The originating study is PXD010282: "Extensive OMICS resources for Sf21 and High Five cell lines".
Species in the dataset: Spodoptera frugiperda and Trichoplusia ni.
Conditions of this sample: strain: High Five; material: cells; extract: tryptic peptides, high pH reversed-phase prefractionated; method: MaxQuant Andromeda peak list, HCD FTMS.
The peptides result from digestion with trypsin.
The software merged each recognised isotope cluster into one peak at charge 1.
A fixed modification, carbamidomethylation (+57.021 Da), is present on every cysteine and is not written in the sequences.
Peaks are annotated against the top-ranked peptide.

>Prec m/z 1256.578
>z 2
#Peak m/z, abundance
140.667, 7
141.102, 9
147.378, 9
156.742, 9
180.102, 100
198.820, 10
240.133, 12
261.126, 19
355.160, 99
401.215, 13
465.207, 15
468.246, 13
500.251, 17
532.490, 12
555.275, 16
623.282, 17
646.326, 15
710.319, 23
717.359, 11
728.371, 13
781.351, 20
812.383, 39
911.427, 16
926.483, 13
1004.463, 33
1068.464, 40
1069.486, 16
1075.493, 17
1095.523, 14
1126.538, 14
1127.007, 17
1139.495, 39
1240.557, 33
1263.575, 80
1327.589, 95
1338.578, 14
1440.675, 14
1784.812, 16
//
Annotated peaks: 465.207 [y4] | 623.282 [y6] | 710.319 [y7] | 781.351 [y8] | 1068.464 [y11] | 1139.495 [y12] | 1240.557 [y13] | 1327.589 [y14] | 1440.675 [y15] | 1784.812 [y18] | 1126.538 [y23++] | 261.126 [b2] | 500.251 [b5] | 728.371 [b7] | 401.215 [y4-CH4SO] | 717.359 [y8-CH4SO] | 1004.463 [y11-CH4SO] | 1069.486 [y22-NH3++] | 240.133 [int. PAA] | 355.160 [int. PAAD] | 468.246 [int. PAADL] | 555.275 [int. PAADLS]
ID: IM[+15.9949]PAADLSEQISTAGTEASGTGNM[+15.9949]K
Est. probability: 99%
Theoretical neutral mass: 2511.1469 Da
Intensity explained: 61%
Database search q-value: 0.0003
Neutral mass: 2511.141 Da
Stretches of unproven order: I1-M2, P3-A5, D6-L7, S8-Q10, G15-E17, G20-T21, G22-K25